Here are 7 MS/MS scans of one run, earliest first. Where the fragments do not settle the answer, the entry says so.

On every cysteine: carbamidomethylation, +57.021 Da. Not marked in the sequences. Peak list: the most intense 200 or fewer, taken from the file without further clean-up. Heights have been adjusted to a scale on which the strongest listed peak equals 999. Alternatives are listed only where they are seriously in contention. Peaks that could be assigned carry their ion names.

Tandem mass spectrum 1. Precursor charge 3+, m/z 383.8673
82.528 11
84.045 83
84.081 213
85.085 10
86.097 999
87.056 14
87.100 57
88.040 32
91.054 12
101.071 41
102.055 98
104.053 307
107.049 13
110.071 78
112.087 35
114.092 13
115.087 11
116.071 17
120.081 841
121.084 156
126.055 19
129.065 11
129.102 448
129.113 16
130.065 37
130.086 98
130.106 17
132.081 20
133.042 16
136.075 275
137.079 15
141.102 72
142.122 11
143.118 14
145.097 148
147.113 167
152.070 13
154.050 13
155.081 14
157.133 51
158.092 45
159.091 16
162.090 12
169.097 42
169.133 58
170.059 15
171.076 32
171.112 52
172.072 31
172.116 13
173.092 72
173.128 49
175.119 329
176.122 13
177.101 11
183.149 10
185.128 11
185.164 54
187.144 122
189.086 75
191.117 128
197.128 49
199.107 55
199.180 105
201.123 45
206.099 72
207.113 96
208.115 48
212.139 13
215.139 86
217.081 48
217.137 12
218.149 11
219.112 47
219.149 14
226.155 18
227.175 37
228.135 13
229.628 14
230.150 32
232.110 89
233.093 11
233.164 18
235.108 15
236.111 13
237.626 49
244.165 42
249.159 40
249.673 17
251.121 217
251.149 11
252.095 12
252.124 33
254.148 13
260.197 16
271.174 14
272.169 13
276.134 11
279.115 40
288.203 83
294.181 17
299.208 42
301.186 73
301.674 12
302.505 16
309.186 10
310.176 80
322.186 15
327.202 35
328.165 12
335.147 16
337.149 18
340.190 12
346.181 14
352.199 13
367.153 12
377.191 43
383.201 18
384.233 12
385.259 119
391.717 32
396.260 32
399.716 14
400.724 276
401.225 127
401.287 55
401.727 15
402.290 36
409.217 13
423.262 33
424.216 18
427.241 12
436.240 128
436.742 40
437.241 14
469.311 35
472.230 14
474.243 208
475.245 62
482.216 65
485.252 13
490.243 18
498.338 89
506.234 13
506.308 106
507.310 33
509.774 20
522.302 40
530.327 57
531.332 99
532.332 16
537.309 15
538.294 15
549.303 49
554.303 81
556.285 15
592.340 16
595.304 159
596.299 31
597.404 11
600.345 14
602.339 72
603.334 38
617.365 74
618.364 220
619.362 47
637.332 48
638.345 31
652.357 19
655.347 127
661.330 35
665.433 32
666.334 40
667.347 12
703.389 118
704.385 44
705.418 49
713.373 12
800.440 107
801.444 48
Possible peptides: unassigned

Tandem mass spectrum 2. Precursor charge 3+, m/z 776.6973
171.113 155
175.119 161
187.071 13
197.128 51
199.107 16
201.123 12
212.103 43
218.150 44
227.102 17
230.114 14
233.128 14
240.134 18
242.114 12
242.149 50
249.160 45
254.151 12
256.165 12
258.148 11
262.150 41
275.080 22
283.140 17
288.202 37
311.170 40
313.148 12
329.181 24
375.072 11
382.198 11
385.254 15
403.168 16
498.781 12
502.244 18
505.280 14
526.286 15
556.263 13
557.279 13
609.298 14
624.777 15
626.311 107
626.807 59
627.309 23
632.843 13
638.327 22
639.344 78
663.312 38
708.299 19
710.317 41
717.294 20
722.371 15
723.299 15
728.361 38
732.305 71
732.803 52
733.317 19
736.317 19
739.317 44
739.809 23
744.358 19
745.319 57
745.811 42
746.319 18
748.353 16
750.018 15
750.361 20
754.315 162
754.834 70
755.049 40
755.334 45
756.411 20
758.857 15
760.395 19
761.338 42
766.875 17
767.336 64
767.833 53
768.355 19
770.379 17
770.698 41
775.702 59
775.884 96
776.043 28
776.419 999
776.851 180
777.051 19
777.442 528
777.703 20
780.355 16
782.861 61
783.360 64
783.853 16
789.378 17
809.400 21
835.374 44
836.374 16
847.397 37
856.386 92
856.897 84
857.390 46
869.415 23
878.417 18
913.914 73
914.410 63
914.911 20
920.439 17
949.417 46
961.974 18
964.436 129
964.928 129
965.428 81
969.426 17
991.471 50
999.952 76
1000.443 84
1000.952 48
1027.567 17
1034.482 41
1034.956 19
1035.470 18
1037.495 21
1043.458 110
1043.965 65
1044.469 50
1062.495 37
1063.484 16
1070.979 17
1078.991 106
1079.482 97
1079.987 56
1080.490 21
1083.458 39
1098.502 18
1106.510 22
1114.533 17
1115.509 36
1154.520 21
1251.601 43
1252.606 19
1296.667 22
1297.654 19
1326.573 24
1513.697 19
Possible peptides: no confident match

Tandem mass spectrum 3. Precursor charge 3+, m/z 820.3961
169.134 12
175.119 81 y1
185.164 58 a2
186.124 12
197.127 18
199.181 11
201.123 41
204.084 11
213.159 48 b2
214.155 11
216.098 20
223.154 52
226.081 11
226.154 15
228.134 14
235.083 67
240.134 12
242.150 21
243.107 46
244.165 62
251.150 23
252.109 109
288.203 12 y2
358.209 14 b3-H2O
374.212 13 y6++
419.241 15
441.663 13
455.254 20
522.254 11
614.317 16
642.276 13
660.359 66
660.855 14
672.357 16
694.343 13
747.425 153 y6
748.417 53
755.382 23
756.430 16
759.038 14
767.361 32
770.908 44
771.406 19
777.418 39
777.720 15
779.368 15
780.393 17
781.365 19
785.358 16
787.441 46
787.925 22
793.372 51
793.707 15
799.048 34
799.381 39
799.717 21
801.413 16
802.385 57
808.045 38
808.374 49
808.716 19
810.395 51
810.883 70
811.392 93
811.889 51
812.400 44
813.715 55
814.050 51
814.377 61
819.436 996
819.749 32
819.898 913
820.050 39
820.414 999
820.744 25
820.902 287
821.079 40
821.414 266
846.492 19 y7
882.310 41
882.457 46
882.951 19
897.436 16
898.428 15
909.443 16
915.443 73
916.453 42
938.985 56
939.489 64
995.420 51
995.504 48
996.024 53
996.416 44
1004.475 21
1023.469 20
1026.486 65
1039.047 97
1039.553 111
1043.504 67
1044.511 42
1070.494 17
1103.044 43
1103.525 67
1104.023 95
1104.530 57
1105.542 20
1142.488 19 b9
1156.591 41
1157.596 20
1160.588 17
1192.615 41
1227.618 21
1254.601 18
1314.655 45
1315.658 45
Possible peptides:
1) VLYEYETEDENEVVPPQHIR, 0.90
Monoisotopic mass: 2458.1652 Da
Another precursor seems to contribute: NHGAANSDDLFSALQNEAKDNPK/3 at m/z 819.39, with y2 at 244.165; b2 at 252.109; y7 at 801.413; b10 at 995.420; y9 at 1043.504; y10 at 1156.591; y12 at 1314.655

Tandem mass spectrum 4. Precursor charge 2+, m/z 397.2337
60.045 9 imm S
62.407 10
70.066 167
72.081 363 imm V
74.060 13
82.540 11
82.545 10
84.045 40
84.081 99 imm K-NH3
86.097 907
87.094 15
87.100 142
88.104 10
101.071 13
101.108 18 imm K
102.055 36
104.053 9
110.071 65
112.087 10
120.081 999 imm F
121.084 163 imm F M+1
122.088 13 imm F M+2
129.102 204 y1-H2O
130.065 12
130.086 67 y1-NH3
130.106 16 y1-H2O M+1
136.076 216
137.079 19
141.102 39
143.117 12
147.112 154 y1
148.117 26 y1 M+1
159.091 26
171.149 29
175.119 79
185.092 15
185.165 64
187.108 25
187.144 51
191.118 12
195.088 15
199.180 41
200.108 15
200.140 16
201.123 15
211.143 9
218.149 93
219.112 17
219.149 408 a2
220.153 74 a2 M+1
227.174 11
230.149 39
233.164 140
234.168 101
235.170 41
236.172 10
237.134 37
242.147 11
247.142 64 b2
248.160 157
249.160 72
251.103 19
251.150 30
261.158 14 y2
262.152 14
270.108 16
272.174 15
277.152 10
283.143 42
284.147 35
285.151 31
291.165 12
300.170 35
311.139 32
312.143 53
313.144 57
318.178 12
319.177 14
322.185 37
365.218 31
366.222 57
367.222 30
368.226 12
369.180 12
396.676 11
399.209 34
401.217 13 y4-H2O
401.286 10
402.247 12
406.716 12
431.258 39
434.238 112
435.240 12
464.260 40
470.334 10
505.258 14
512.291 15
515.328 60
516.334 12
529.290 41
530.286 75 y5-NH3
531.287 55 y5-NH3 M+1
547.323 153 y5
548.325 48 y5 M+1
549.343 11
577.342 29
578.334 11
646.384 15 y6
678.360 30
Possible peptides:
1) FVKASNK, 0.30

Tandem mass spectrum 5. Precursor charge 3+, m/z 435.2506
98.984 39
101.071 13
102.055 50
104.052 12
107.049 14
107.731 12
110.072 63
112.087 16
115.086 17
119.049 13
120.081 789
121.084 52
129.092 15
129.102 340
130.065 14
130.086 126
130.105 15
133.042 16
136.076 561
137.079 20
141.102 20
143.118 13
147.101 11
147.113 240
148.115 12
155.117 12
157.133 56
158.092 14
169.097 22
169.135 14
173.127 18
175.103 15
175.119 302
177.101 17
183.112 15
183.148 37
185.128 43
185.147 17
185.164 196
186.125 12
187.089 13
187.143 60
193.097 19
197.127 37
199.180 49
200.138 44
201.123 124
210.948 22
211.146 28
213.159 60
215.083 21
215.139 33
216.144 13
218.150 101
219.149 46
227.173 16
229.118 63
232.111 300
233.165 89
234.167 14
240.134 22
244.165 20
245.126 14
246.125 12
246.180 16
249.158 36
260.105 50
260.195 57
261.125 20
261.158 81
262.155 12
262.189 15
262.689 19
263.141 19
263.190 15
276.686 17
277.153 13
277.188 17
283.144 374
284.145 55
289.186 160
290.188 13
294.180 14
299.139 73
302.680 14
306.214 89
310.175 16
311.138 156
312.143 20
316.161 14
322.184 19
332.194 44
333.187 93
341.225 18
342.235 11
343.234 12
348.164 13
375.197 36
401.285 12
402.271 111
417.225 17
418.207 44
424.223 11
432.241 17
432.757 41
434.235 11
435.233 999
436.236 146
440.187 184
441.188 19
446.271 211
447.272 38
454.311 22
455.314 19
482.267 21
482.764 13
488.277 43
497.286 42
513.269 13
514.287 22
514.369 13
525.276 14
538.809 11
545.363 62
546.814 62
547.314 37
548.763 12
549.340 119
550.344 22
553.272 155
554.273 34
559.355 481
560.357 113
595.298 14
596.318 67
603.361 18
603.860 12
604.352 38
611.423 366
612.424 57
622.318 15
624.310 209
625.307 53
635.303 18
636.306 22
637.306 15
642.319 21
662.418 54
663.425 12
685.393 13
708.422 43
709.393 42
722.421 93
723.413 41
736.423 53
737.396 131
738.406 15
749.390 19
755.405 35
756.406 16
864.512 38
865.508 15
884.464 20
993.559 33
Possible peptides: not identified
Some peaks fit a peptide that may have been co-isolated: FYLLASR/2 at m/z 435.25, with y1 at 175.119; b2 at 311.138; y3 at 333.187; b3 at 424.223; y4 at 446.271; y5 at 559.355; y6 at 722.421

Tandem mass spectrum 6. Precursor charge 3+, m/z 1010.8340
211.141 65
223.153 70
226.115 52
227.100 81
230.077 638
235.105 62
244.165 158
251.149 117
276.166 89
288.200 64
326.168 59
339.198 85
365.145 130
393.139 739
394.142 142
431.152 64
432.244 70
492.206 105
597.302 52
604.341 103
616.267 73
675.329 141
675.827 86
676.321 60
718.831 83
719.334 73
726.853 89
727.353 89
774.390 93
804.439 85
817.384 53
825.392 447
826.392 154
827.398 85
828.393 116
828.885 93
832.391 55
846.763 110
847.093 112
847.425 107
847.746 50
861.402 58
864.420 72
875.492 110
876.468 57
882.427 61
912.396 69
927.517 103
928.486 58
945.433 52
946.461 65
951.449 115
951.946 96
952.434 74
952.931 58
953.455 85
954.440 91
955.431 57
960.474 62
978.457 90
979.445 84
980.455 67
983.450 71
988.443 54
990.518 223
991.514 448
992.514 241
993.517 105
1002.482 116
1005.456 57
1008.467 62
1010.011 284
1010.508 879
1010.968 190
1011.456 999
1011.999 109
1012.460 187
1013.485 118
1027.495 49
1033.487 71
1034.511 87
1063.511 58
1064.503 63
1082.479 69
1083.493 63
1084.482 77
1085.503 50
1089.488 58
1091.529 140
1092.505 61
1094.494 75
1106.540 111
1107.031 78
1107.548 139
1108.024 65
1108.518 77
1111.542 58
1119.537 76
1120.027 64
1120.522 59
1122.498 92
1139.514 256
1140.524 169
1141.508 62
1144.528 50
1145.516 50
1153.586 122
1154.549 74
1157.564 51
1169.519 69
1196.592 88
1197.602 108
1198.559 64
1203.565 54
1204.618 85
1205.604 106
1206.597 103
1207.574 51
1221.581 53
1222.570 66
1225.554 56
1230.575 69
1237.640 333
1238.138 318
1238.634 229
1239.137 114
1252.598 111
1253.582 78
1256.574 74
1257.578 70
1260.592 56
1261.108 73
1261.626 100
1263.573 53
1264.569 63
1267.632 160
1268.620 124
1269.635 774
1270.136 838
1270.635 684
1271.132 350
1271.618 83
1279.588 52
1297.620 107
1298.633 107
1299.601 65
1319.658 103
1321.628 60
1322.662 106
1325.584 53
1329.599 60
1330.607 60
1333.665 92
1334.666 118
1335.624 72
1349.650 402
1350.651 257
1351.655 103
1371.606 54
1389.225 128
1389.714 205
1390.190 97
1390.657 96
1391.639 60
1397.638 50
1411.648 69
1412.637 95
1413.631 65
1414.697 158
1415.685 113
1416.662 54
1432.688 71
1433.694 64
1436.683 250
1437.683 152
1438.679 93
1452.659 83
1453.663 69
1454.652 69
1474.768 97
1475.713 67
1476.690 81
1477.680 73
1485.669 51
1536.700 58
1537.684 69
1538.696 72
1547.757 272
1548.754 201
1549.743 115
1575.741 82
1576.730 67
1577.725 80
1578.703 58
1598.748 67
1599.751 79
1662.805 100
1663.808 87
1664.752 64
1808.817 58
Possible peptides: unidentified

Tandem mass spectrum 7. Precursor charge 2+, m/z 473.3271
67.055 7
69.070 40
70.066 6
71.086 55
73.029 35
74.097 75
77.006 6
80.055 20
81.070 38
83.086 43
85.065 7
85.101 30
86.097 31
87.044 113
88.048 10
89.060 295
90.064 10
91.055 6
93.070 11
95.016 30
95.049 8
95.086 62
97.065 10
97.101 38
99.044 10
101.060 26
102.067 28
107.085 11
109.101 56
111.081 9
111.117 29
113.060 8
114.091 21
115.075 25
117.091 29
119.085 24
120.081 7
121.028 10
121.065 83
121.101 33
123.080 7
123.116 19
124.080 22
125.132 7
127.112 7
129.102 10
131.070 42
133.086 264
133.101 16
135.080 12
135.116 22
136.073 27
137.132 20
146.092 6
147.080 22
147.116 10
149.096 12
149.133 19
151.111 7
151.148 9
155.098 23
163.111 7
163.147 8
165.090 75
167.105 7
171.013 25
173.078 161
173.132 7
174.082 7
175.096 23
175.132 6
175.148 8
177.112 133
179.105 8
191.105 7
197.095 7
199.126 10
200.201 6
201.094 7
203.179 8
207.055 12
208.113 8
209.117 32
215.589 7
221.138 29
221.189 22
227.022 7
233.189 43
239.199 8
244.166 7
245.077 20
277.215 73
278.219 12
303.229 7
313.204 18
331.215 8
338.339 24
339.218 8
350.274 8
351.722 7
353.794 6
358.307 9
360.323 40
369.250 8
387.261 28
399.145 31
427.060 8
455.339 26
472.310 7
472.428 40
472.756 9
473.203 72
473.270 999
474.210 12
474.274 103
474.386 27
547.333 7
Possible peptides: unidentified

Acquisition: Species sampled: Nasonia vitripennis. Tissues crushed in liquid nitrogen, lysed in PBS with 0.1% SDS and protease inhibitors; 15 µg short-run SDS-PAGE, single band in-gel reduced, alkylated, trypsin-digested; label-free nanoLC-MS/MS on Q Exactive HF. The digestion used trypsin. Instrument of acquisition: Q Exactive HF.